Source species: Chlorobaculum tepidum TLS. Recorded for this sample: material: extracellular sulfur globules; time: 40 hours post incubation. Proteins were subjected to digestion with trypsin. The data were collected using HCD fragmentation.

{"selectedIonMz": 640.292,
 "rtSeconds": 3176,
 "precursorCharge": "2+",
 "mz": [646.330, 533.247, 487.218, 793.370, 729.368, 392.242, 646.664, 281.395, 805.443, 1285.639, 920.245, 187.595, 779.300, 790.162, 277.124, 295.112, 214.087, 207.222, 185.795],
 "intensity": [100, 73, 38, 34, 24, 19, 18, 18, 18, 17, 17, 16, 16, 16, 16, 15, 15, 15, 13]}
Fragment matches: 295.112 -> internal-FM[Oxidation]; 487.218 -> b4; 533.247 -> y4; 646.330 -> y5; 729.368 -> y6-CH4SO; 793.370 -> y6
Ranking:
1. [Gln->pyro-Glu]-QDLFM[Oxidation]LGWDR (0.90)
Modified residues: cyclisation to pyroglutamate on the N-terminus and oxidation on M5 | Source protein: Sulfide dehydrogenase, flavoprotein subunit (fccB-1, Q8KDN1) | Residues: 233-242 | Taxon: Chlorobaculum tepidum | Measured neutral mass: 1278.569 Da